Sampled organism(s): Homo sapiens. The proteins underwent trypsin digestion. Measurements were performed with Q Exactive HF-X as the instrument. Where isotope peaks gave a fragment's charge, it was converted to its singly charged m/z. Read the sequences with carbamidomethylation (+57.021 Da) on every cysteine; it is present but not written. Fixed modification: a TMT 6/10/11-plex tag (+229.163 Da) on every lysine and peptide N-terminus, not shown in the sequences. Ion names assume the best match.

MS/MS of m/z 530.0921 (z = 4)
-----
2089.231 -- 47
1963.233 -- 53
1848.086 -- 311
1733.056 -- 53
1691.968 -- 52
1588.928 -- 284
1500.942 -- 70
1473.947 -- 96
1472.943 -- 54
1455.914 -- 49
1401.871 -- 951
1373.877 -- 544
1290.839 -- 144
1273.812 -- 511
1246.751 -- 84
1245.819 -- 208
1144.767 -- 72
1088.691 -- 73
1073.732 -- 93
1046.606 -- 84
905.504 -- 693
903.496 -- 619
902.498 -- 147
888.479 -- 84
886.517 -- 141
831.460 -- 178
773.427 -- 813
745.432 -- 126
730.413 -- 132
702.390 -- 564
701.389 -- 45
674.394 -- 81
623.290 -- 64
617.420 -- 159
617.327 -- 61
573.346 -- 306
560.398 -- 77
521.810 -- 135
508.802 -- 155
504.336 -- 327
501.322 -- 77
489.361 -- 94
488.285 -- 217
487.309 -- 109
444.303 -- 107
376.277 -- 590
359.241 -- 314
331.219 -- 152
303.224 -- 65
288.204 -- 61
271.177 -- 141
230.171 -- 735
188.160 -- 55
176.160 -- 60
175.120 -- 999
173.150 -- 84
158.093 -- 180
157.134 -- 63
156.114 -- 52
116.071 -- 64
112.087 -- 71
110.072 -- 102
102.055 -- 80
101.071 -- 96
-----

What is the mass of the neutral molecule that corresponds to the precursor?
2116.339 Da. Working: subtract the proton mass 1.00728 from the m/z, then multiply by 4.

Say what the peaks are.
ion	m/z
y_1 +K	376.277
y_2 +Q	504.336
y_3 +L	617.420
b_3 +KKE	1073.732
b_4 +A	1144.767
b_5 +E	1273.812
b_6 +Q	1401.871
b_7 +V	1500.942
y_2-NH3	487.309
a_5	1245.819
a_6	1373.877
a_7	1472.943
imm Q	101.071
imm E	102.055
cleaved tag	230.171
a_7 iso1	1473.947

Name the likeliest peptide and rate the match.
KKEAEQVLQK (confidence 99%)

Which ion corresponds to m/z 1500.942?
Assignment for m/z 1500.942: b_7, i.e. the first 7 residues (KKEAEQV), charge 1+.

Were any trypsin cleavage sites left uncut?
missed=2; after K1 and K2.